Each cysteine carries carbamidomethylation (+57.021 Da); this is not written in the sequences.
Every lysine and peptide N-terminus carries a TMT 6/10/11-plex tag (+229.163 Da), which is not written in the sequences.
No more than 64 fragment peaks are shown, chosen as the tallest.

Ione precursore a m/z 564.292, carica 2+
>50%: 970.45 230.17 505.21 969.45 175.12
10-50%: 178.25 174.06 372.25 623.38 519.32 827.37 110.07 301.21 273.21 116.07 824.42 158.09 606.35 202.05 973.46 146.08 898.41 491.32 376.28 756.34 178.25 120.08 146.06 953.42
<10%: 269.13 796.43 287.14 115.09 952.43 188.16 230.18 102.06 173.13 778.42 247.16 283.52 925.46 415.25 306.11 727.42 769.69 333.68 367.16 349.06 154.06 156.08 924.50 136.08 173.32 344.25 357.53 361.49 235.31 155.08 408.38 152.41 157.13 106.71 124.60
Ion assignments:
102.06: immonium E
120.08: immonium F
158.09: y1-NH3
175.12: y1
230.17: cleaved tag
273.21: a1
287.14: y2-NH3
301.21: b1
344.25: a2
372.25: b2
491.32: a3
505.21: y3-NH3
519.32: b3
606.35: b4
756.34: y5
796.43: a5
824.42: b5
827.37: y6
Ranking:
- AAFSW[Dioxidation]ER | 90%
Chemical formula: C48[13C]4H75N12[15N]O15 | Monoisotopic mass: 1126.5610 Da | Matched intensity: 43% | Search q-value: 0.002 | Measured neutral mass: 1126.569 Da | Order not fixed by the main ion series: none

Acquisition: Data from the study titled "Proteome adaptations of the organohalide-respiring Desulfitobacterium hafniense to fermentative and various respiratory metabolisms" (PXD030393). The biological material was derived from Desulfitobacterium hafniense DCB-2. Experimental condition: strain: DCB-2; material: cells; extract: OFF-Gel peptide fraction; fraction: 08. The digest was prepared with trypsin. The measurements used Orbitrap Fusion Lumos as the mass spectrometer and HCD for fragmentation.